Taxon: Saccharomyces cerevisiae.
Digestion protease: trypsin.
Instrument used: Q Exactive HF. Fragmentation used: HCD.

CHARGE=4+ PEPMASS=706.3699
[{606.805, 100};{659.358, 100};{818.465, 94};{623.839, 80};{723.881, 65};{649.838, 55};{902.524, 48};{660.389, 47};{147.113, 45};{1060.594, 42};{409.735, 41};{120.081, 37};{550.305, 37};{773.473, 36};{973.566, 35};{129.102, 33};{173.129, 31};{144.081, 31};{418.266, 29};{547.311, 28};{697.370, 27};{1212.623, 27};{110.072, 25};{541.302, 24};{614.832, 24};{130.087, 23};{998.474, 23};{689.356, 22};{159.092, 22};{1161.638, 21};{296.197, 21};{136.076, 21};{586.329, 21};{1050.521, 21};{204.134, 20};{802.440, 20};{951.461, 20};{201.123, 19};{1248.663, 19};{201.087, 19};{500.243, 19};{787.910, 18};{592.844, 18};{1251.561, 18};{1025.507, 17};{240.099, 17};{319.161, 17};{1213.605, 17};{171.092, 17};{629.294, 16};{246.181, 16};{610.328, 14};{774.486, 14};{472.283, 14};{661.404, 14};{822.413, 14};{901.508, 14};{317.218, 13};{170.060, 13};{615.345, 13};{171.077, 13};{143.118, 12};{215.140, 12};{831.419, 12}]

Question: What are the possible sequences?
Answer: RKPIHADPPSFAEQSTSAEILETGIK - 99%

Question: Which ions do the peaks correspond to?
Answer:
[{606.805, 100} ?;{659.358, 100} b12++;{818.465, 94} b7+;{623.839, 80} b11++;{723.881, 65} b13++;{649.838, 55} ?;{902.524, 48} y8+;{660.389, 47} y6+;{147.113, 45} y1+;{1060.594, 42} y10+;{409.735, 41} b7++;{120.081, 37} immonium F;{550.305, 37} b10++;{773.473, 36} y7+;{973.566, 35} y9+;{129.102, 33} y1-H2O+;{173.129, 31} ?;{144.081, 31} ?;{418.266, 29} y4+;{547.311, 28} y5+;{697.370, 27} ?;{1212.623, 27} ?;{110.072, 25} immonium H;{541.302, 24} b10-H2O++;{614.832, 24} b11-H2O++;{130.087, 23} y1-NH3+;{998.474, 23} ?;{689.356, 22} ?;{159.092, 22} ?;{1161.638, 21} y11+;{296.197, 21} ?;{136.076, 21} ?;{586.329, 21} ?;{1050.521, 21} ?;{204.134, 20} ?;{802.440, 20} ?;{951.461, 20} ?;{201.123, 19} y4-NH3++;{1248.663, 19} y12+;{201.087, 19} int(AE);{500.243, 19} ?;{787.910, 18} b14++;{592.844, 18} ?;{1251.561, 18} ?;{1025.507, 17} b19++;{240.099, 17} ?;{319.161, 17} ?;{1213.605, 17} ?;{171.092, 17} ?;{629.294, 16} int(PPSFAE);{246.181, 16} ?;{610.328, 14} ?;{774.486, 14} ?;{472.283, 14} ?;{661.404, 14} ?;{822.413, 14} b15-H2O++;{901.508, 14} ?;{317.218, 13} y3+;{170.060, 13} ?;{615.345, 13} ?;{171.077, 13} ?;{143.118, 12} ?;{215.140, 12} ?;{831.419, 12} b15++]